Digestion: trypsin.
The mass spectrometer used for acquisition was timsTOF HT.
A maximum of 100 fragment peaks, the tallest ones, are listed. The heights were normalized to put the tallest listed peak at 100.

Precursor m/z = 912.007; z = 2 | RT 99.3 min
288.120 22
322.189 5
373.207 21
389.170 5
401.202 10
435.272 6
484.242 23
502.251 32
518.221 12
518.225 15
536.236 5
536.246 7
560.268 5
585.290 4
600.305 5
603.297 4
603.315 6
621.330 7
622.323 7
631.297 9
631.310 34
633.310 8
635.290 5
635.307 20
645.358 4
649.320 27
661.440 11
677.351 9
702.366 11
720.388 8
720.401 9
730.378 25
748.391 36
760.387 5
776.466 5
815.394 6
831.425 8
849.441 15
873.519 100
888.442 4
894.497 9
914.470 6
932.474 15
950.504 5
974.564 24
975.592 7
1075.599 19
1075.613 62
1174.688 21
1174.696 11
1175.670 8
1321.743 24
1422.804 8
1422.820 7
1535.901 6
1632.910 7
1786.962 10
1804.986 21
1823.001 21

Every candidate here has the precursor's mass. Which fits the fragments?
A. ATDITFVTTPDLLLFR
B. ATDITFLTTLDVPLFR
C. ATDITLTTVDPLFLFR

ATDITFVTTPDLLLFR, listed as A.

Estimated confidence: 99%
Explained peaks: y7 = 873.519, y9 = 1075.613, b7 = 748.391, b6-H2O = 631.310, b5 = 502.251, b6 = 649.320, b7-H2O = 730.378, y8 = 974.564, y11 = 1321.743, b5-H2O = 484.242, b3 = 288.120, a4 = 373.207, y10 = 1174.688, parent = 1823.001, b9-H2O = 932.474, b8 = 849.441, y5 = 661.440, b4 = 401.202, y12 = 1422.804, b8-H2O = 831.425, y14-H2O = 1632.910, a6 = 621.330, y3 = 435.272, y13 = 1535.901, y6 = 776.466, y2 = 322.189